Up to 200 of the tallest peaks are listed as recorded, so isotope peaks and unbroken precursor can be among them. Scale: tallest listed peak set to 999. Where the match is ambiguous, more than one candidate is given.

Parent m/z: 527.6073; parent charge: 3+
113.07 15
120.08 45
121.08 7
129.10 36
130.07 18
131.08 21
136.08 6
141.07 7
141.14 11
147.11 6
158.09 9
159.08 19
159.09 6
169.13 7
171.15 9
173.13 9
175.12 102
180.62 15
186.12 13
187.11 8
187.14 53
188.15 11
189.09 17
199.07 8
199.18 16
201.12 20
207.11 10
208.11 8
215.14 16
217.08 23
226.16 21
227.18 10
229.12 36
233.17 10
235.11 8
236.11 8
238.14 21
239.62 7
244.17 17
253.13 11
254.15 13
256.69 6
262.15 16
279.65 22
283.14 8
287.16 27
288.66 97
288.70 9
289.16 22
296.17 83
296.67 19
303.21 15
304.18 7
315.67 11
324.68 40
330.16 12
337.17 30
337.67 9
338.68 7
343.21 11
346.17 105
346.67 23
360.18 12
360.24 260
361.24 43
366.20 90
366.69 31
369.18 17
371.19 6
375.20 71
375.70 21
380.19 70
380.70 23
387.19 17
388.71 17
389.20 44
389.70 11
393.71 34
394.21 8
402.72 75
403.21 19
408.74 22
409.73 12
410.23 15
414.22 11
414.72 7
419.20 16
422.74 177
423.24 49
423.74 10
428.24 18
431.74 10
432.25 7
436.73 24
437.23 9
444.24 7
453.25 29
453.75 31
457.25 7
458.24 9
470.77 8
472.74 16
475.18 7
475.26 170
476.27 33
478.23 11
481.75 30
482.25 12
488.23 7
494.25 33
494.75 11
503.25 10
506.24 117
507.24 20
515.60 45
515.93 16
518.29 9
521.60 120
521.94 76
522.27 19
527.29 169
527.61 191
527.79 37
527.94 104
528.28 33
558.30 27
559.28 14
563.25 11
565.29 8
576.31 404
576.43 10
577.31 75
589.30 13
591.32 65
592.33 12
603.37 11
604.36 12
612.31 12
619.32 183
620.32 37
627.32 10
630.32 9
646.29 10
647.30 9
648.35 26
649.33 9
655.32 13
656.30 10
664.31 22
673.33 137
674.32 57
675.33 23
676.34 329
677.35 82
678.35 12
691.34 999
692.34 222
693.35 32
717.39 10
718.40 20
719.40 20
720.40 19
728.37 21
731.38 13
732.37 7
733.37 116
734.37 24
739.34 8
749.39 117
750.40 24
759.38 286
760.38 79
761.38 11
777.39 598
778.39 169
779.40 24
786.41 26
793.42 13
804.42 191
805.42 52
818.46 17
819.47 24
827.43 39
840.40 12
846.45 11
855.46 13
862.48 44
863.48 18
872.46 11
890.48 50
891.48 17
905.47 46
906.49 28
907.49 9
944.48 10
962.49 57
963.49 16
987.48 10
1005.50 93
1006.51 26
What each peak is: 175.12 y1 +R, 303.21 y2 +K, 360.24 y3 +G, 180.62 y3^2+, 475.26 y4 +D, 238.14 y4^2+, 576.31 y5 +T, 288.66 y5^2+, 691.34 y6 +D, 346.17 y6^2+, 804.42 y7 +I, 402.72 y7^2+, 905.47 y8 +T, 962.49 y9 +G, 481.75 y9^2+, 304.18 b2 +FR, 419.20 b3 +D, 506.24 b4 +S, 619.32 b5 +I, 676.34 b6 +G, 777.39 b7 +T, 389.20 b7^2+, 1005.50 b9 +ID, 503.25 b9^2+, 158.09 y1-NH3, 343.21 y3-NH3, 457.25 y4-H2O, 458.24 y4-NH3, 558.30 y5-H2O, 559.28 y5-NH3, 279.65 y5-H2O^2+, 673.33 y6-H2O, 674.32 y6-NH3, 337.17 y6-H2O^2+, 786.41 y7-H2O, 393.71 y7-H2O^2+, 444.24 y8-H2O^2+, 944.48 y9-H2O, 472.74 y9-H2O^2+, 630.32 y12-H2O^2+, 488.23 b4-H2O, 330.16 b6-NH3^2+, 759.38 b7-H2O, 380.19 b7-H2O^2+, 872.46 b8-H2O, 436.73 b8-H2O^2+, 494.25 b9-H2O^2+, 494.75 b9-NH3^2+, 591.32 a5, 648.35 a6, 749.39 a7, 521.60 precursor-H2O^3+, 527.61 precursor^3+, 131.08 GT-CO internal, 141.07 GT-H2O internal, 159.08 GT internal, 173.13 SI-CO internal, 186.12 GK internal, 187.14 TI-CO internal, 189.09 DT-CO internal, 199.07 DT-H2O internal, 201.12 SI internal, 215.14 TI internal, 217.08 DT internal, 229.12 ID internal, 387.19 GTID internal, 120.08 F immonium, 121.08 F immonium M+1, 188.15 TI-CO internal M+1, 289.16 y5^2+ M+1, 337.67 y6-H2O^2+ M+1, 346.67 y6^2+ M+1, 361.24 y3 M+1, 380.70 b7-H2O^2+ M+1, 389.70 b7^2+ M+1, 394.21 y7-H2O^2+ M+1, 403.21 y7^2+ M+1, 437.23 b8-H2O^2+ M+1, 476.27 y4 M+1, 507.24 b4 M+1, 521.94 precursor-H2O^3+ M+1, 522.27 precursor-H2O^3+ M+2, 527.94 precursor^3+ M+1, 577.31 y5 M+1, 592.33 a5 M+1, 620.32 b5 M+1, 677.35 b6 M+1, 678.35 b6 M+2, 692.34 y6 M+1, 693.35 y6 M+2, 750.40 a7 M+1, 760.38 b7-H2O M+1, 761.38 b7-H2O M+2, 778.39 b7 M+1, 779.40 b7 M+2, 805.42 y7 M+1, 963.49 y9 M+1, 1006.51 b9 M+1
Best candidate: FRDSIGTIDTDGKR (99%)
Modified residues: none
Mass error: +2.9 ppm
Protein: Cytochrome c oxidase accessory protein CcoG (Celly_2053, F0REA0)
Residues: 7-20
Protein's organism: Cellulophaga lytica
Measured neutral mass: 1579.800 Da
Residues whose order the peaks leave open: F1-R2

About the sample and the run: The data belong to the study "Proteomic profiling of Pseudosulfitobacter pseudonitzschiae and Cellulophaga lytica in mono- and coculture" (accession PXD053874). The study covers Cellulophaga lytica and Pseudosulfitobacter pseudonitzschiae. The study examines how coculture on agar affects the proteomes of the marine bacteria Pseudosulfitobacter pseudonitzschiae SW and Cellulophaga lytica PlyA2, which interact through microbial hitchhiking. Monocultures of each strain and cocultures were grown on rich marine agar, with four biological replicate plates per condition, and analysed by label-free shotgun proteomics. Sample details: material: cells from agar colonies; medium: RMAR agar (1.2% agar). Enzyme: trypsin. The instrument was Orbitrap Exploris 480, and the fragmentation method was HCD.